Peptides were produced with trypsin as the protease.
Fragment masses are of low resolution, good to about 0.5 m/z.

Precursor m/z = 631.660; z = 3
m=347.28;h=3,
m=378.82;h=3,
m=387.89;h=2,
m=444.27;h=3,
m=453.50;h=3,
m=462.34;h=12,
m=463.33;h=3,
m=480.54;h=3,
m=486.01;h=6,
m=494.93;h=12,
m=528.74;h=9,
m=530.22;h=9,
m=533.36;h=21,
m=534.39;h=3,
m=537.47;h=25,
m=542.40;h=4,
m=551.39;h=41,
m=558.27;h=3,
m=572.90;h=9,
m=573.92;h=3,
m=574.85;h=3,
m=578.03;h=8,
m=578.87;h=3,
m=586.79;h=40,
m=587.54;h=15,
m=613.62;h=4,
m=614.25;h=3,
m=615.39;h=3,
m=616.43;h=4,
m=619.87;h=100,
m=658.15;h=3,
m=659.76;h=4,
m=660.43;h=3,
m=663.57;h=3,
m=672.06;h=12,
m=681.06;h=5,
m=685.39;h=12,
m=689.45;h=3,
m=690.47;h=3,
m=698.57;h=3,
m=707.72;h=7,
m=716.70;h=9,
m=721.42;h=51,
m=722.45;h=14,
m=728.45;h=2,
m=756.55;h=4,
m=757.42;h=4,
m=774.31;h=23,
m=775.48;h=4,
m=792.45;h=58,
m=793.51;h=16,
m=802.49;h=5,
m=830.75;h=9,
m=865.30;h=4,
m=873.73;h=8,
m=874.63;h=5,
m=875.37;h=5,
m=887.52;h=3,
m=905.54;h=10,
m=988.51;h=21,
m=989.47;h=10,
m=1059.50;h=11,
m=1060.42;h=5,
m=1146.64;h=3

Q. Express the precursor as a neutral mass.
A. First m/z − 1.00728, then × 3: 1891.958 Da.

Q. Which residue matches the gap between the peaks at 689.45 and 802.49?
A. The two peaks differ by 113.04; this matches leucine or isoleucine (L/I), residue mass 113.08.

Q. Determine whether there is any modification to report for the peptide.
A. No modification to report.

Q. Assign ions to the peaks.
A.
- y3, 347.28
- y4, 462.34
- y5, 533.36
- y7, 721.42
- y8, 792.45
- y9, 905.54
- y9^2, 453.50
- b6, 689.45
- b7, 802.49
- b9, 988.51
- b9^2, 494.93
- b10^2, 551.39
- b11^2, 586.79
- b13^2, 681.06
- b16^2, 830.75
- y6-18, 616.43
- y9-18, 887.52
- y11-18^2, 537.47
- b5-18, 558.27
- b11-18^2, 578.03
- b13-18^2, 672.06
- b14^2 or y14^2, 716.70
- y4 iso1, 463.33
- y5 iso1, 534.39
- y7 iso1, 722.45
- y8 iso1, 793.51
- b9 iso1, 989.47

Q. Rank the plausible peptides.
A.
- MNKSDLIDAIASTADLSK, probability 0.99

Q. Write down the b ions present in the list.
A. b6, b7, b9, b10, b11, b13 and b16.